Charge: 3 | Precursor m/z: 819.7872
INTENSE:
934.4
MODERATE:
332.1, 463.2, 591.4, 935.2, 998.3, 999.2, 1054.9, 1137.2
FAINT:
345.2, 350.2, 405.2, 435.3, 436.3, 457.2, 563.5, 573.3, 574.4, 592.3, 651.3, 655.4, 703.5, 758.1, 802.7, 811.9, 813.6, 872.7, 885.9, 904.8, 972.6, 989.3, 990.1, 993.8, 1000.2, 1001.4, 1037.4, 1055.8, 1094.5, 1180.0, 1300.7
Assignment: VSYLQPAELRPSLVDVMLTTPK - very likely, 90%
Mods: none
Monoisotopic mass: 2456.3349 Da
Explained intensity: 62%
Cleavages seen: 6 of 21
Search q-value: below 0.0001
Explained peaks:
| m/z | ion |
|---|---|
| 332.1 | b3-H2O |
| 345.2 | y3 |
| 350.2 | b3 |
| 435.3 | a4 |
| 463.2 | b4 |
| 573.3 | b5-H2O |
| 591.4 | b5 |
| 592.3 | b5 M+1 |
| 934.4 | y17²⁺ |
| 998.3 | y18²⁺ |
| 1054.9 | y19²⁺ |
| 1180.0 | y21²⁺ |
| 1300.7 | y12 |

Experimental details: The analysed material came from Cutibacterium granulosum DSM 20700. Protease for the digest: trypsin. Tandem mass spectra were obtained on Orbitrap Fusion Lumos by means of CID fragmentation. MS2 resolution: low (0.5 m/z tolerance).